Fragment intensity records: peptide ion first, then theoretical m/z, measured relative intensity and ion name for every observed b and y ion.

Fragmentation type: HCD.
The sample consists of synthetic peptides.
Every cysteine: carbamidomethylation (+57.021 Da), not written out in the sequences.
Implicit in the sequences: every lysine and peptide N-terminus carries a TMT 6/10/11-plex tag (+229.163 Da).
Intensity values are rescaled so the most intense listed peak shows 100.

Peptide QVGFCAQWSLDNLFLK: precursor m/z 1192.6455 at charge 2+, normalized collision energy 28
358.229: 65 = b1
376.276: 100 = y1
457.297: 62 = b2
489.360: 52 = y2
514.319: 21 = b3
636.428: 49 = y3
661.387: 36 = b4
749.512: 15 = y4
821.418: 26 = b5
863.555: 97 = y5
892.455: 26 = b6
978.582: 28 = y6
1014.035: 9 = y15++
1020.513: 47 = b7
1091.666: 17 = y7
1178.698: 46 = y8
1206.593: 35 = b8
1293.625: 11 = b9
1364.778: 21 = y9
1406.709: 7 = b10
1492.836: 8 = y10
1521.736: 27 = b11
1723.904: 9 = y12
1927.994: 5 = y14

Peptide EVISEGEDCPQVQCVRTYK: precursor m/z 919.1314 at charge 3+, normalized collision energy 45
359.213: 100 = b1
376.276: 18 = y1
458.281: 59 = b2
539.339: 10 = y2
571.365: 29 = b3
640.387: 20 = y3
658.397: 16 = b4
754.416: 3 = y10++
787.440: 11 = b5
796.488: 2 = y4
834.432: 5 = y11++
844.461: 9 = b6
895.556: 1 = y5
973.504: 6 = b7
1055.587: 3 = y6
1088.531: 16 = b8
1183.646: 5 = y7
1248.562: 5 = b9
1282.714: 3 = y8
1410.772: 1 = y9
1473.673: 1 = b11
1507.825: 4 = y10
1667.856: 2 = y11

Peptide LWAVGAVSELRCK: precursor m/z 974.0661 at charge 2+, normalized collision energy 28
343.254: 82 = b1
376.276: 55 = y1
529.334: 55 = b2
600.371: 64 = b3
692.407: 9 = y3
699.439: 45 = b4
756.461: 27 = b5
802.943: 18 = y12++
805.492: 36 = y4
827.498: 18 = b6
926.566: 18 = b7
1021.566: 27 = y6
1120.635: 27 = y7
1142.641: 18 = b9
1191.672: 18 = y8
1248.693: 100 = y9
1347.762: 36 = y10
1418.799: 55 = y11
1604.878: 64 = y12